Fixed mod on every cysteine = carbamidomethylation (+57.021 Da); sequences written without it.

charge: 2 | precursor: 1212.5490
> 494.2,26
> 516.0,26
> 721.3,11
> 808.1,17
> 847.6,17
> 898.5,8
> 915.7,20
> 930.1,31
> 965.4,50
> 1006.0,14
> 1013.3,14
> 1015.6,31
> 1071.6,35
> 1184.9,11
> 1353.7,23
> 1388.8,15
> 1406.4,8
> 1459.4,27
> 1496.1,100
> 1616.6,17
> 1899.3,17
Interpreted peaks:
mz,ion
721.3,y7
808.1,y8 +S
1353.7,y13
1496.1,y15 +AA
1013.3,y20^2+
1071.6,b11
1616.6,b16
Sequence: [Gln->pyro-Glu]-QISSSSEQVAASSEELSASAEESK
Conf.: 0.60
Neutral mass: 2423.083 Da

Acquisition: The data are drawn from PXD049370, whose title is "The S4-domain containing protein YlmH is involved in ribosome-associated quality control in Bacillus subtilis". The sample material stems from Bacillus subtilis subsp. subtilis str. 168. Experimental condition: strain: 168; material: cells; medium: LB; extract: anti-FLAG affinity pull-down, in-gel tryptic digest. The proteins had been digested by trypsin. The peptides were measured on Q Exactive Plus. Fragment m/z values are accurate only to about 0.5.